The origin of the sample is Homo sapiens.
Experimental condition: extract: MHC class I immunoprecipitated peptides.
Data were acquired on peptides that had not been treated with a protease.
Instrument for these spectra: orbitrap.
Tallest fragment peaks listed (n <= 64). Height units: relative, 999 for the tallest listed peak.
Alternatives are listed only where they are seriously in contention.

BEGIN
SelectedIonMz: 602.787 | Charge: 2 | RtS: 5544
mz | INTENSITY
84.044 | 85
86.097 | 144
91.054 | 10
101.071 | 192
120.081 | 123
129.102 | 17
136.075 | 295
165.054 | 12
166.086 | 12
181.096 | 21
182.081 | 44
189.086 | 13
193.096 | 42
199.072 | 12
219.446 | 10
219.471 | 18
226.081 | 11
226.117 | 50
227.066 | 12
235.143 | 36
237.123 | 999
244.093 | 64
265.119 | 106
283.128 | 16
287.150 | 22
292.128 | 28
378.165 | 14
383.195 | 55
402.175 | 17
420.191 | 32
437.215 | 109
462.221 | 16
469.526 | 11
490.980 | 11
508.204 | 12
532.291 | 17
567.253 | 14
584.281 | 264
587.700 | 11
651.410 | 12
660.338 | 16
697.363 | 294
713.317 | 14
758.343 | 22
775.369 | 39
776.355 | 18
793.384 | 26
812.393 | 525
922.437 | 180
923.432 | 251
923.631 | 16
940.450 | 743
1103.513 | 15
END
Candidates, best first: {"TYQDIFRDF": "very high, 99%"}
Calculated monoisotopic mass: 1203.5560 Da
Cleavages seen: 7 of 8
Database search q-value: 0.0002
Protein match: Arf-GAP with coiled-coil, ANK repeat and PH domain-containing protein 2 (ACAP2, Q15057)
Position in protein: 749-757
Organism: Homo sapiens
Order not fixed by the main ion series: R7-D8
Annotation:
84.044	imm Q-NH3
86.097	imm L/I
101.071	imm Q
120.081	imm F
136.075	imm Y
166.086	y1
237.123	a2
244.093	internal QD
265.119	b2
292.128	internal YQ
420.191	y3-NH3
437.215	y3
462.221	y7-NH3^2
508.204	b4
567.253	y4-NH3
584.281	y4
697.363	y5
812.393	y6
922.437	y7-H2O
923.432	y7-NH3
940.450	y7
1103.513	y8